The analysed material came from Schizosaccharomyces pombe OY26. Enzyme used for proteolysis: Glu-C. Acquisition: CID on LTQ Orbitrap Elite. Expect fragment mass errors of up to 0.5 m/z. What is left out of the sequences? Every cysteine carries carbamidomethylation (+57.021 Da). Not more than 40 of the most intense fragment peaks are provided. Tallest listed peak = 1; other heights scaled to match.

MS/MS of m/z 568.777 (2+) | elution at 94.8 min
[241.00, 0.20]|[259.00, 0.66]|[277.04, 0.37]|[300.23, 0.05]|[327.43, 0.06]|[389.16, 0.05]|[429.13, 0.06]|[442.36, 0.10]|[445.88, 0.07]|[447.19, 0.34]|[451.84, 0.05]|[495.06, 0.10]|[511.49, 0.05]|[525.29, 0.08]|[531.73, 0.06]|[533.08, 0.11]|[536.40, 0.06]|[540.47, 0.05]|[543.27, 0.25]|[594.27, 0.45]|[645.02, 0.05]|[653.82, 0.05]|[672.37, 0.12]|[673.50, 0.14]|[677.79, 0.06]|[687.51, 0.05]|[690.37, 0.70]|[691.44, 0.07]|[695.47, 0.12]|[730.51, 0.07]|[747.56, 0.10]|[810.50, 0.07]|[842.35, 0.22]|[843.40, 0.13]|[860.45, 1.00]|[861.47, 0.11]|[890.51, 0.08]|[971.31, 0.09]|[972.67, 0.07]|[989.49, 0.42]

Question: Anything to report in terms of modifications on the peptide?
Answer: No.

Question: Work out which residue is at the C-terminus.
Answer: E (glutamate).

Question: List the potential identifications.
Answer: VINDTFGIEE
ID confidence: very strong
Not ruled out: -

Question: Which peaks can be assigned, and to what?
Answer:
y2 277.04
y4 447.19
y5 594.27
y6 695.47
y7 810.50
b4 442.36
b5 543.27
b6 690.37
b7 747.56
b8 860.45
b9 989.49
y4-H2O 429.13
b5-H2O 525.29
b6-H2O 672.37
b8-H2O 842.35
b6 M+1 691.44
b8 M+1 861.47

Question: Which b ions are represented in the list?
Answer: b4, b5, b6, b7, b8 and b9.

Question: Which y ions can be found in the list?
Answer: y2, y4, y5, y6 and y7.

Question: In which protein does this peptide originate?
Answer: Glyceraldehyde-3-phosphate dehydrogenase 2 (gpd3, O43026), residues 163 to 172; the same sequence is also encoded elsewhere (other genes: 1).

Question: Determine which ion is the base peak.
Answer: Assignment for m/z 860.45: b8, i.e. the first 8 residues (VINDTFGI), charge 1+.